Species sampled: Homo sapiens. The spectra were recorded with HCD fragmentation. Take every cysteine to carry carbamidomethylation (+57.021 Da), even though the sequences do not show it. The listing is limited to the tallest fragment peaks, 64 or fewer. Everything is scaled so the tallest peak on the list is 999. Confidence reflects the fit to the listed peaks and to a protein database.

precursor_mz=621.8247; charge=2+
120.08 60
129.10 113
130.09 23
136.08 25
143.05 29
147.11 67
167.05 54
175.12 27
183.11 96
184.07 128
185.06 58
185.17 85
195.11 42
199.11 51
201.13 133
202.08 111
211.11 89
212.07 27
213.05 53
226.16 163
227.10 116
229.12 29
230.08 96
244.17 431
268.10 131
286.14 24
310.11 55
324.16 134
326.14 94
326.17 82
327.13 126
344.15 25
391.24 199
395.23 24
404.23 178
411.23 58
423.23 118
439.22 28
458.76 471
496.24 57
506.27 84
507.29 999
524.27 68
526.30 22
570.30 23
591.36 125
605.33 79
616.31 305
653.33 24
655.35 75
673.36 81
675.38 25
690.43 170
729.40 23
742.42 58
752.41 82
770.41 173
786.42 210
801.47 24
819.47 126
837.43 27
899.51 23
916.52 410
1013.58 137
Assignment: NDPPEVTVFPK (near certain, 99%)
Molecular formula: C57H87N13O18 | Calculated mass: 1241.6292 Da | Protein match: HLA class II histocompatibility antigen, DP alpha 1 chain (HLA-DPA1, P20036) | Position in protein: 115-125 | Precursor neutral mass: 1241.635 Da
Ions assigned: 507.29: y9²⁺, 458.76: y8²⁺, 244.17: y2, 916.52: y8, 391.24: y3, 690.43: y6, 226.16: y2-H2O, 1013.58: y9, 324.16: int(PPE), 201.13: int(VT), 819.47: y7, 327.13: b3, 591.36: y5, 423.23: int(PPEV), 227.10: int(PE), 129.10: y1-H2O, 202.08: a2, 230.08: b2, 183.11: int(VT-H2O), 211.11: int(EV-H2O), 326.17: int(PEV), 673.36: int(PEVTVF), 524.27: int(PPEVT), 147.11: y1, 120.08: Imm-F, 310.11: b3-NH3, 213.05: b2-NH3, 199.11: int(PE-CO), 195.11: int(PP), 229.12: int(EV), 212.07: b2-H2O, 130.09: y1-NH3, 526.30: int(PEVTV)